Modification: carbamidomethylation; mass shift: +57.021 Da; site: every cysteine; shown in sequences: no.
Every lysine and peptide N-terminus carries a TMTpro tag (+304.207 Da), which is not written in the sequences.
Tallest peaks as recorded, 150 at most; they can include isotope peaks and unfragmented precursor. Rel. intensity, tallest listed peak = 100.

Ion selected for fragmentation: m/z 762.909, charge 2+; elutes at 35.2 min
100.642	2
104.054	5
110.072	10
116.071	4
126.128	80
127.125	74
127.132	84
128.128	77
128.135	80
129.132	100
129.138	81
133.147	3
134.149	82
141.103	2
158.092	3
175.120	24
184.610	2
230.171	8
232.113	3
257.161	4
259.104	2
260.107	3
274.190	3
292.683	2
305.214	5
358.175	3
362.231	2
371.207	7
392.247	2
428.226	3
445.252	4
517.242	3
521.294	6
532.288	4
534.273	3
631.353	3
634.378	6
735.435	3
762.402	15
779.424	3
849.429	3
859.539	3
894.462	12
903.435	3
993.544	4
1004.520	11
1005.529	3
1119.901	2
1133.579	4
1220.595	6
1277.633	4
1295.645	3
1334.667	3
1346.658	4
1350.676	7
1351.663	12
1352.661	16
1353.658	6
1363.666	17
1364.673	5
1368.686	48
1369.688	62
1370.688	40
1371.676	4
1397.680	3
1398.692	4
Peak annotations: 104.05 Imm-M; 126.13 tag reporter; 127.13 tag reporter; 127.13 tag reporter; 128.13 tag reporter; 128.14 tag reporter; 129.13 tag reporter; 129.14 tag reporter; 133.15 tag reporter; 134.15 tag reporter; 158.09 y1-NH3; 175.12 y1; 257.16 y2-NH3; 259.10 SGN internal; 274.19 y2; 305.21 whole tag; 358.18 VSGN internal; 371.21 y3-NH3; 392.25 b1; 428.23 y4-NH3; 445.25 y4; 521.29 b2; 532.29 y5; 631.35 y6; 634.38 b3; 894.46 b5; 993.54 b6; 1004.52 y9; 1005.53 y9 M+1; 1133.58 y10; 1350.68 b10
Best match: SELEMVSGNVR [0.99]
Bond coverage: 8 of 10
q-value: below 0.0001
Precursor neutral mass: 1523.803 Da
Residues the ladder does not order: E4-M5, G8-N9

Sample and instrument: The analysed material came from Mus musculus. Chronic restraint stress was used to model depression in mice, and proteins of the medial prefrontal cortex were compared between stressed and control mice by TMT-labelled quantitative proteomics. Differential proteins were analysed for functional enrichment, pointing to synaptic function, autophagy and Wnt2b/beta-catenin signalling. Enzymatic digestion was performed using trypsin. What were the spectra measured on? Orbitrap Fusion Lumos.